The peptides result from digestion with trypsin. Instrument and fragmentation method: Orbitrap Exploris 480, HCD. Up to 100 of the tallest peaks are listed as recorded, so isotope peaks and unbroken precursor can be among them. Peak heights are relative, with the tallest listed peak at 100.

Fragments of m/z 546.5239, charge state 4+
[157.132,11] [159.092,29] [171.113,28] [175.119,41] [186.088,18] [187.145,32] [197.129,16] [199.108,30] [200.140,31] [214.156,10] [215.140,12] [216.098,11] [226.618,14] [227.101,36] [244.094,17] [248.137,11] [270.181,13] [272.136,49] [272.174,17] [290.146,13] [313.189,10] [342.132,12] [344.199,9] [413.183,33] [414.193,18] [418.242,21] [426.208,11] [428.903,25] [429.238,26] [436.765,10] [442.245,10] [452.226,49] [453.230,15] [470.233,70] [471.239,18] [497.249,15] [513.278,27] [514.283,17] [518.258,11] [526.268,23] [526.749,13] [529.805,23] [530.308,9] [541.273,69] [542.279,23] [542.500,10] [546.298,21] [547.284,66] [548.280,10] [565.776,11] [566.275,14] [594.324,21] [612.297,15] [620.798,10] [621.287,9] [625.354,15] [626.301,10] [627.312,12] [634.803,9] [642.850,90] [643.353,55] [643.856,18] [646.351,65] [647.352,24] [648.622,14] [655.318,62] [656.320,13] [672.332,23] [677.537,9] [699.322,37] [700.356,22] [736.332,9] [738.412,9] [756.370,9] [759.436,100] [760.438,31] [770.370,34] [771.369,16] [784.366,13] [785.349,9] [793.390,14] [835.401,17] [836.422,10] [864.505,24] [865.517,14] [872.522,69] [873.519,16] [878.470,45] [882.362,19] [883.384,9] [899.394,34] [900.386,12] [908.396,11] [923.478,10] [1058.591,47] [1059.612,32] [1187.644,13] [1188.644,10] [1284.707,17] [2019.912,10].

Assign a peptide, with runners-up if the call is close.
1. RDPTANEDPEWILVEKDR (confidence 0.99)

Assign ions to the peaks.
y6 (759.436) | y10^2 (642.850) | b4 (470.233) | b5 (541.273) | y7 (872.522) | y5 (646.351) | b6 (655.318) | y10^2+i (643.353) | b2 (272.136) | b4-H2O (452.226) | y8 (1058.591) | y1 (175.119) | int PE (227.101) | b8 (899.394) | int PEW (413.183) | y6+i (760.438) | int PT (199.108) | Imm-W (159.092) | int PT-CO (171.113) | a5 (513.278) | y10^3+i (429.238) | y10^3 (428.903) | y5+i (647.352) | b5+i (542.279) | int PEWI (526.268) | y8^2 (529.805) | y11^2 (700.356) | y9^2 (594.324) | y3 (418.242) | b8-NH3 (882.362) | b4+i (471.239) | int AN (186.088) | y10^2+2i (643.856) | y10 (1284.707) | a5+i (514.283) | int NE (244.094) | y7+i (873.519) | b4-H2O+i (453.230) | b4-H2O^2 (226.618) | y9 (1187.644) | b6+i (656.320) | y2 (290.146) | b7 (784.366) | int EDP (342.132) | int NE-CO (216.098) | y13^3 (548.280) | y9+i (1188.644) | y7^2 (436.765) | a4 (442.245) | y12-NH3^2 (756.370) | y8^2+i (530.308)

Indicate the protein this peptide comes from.
Reticulocalbin-2 (Rcn2, Q8BP92), residues 220 to 237.

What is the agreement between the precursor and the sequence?
The m/z should be 546.5236 in theory, so the error is +0.5 ppm.

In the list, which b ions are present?
b2, b4, b5, b6, b7 and b8.